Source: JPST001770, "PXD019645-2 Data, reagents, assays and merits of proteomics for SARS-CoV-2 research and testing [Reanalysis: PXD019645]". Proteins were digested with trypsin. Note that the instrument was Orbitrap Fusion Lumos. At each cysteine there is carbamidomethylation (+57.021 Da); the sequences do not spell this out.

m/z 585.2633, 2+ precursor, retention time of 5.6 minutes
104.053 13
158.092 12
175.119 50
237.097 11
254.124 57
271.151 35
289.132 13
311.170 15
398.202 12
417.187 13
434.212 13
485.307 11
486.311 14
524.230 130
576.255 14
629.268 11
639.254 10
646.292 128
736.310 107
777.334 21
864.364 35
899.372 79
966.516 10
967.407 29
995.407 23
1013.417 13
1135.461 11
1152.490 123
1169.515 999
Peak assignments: 175.119 y1 +R, 524.230 y4 +MSM, 639.254 y5 +D, 736.310 y6 +P, 899.372 y7 +Y, 271.151 b2 +NR, 434.212 b3 +Y, 646.292 b5 +PD, 777.334 b6 +M, 864.364 b7 +S, 995.407 b8 +M, 158.092 y1-NH3, 289.132 y2-NH3, 254.124 b2-NH3, 417.187 b3-NH3, 629.268 b5-NH3, 967.407 a8, 576.255 parent-H2O++, 1169.515 parent, 104.053 imm M
Candidate: NRYPDMSMR, firm, 99%
Molecular formula: C47H76N16O15S2; Calculated monoisotopic mass: 1168.5117 Da; Explained intensity: 89%; Cleavages seen: 7 of 8; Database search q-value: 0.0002; Precursor neutral mass: 1168.512 Da; Residues whose order the peaks leave open: N1-R2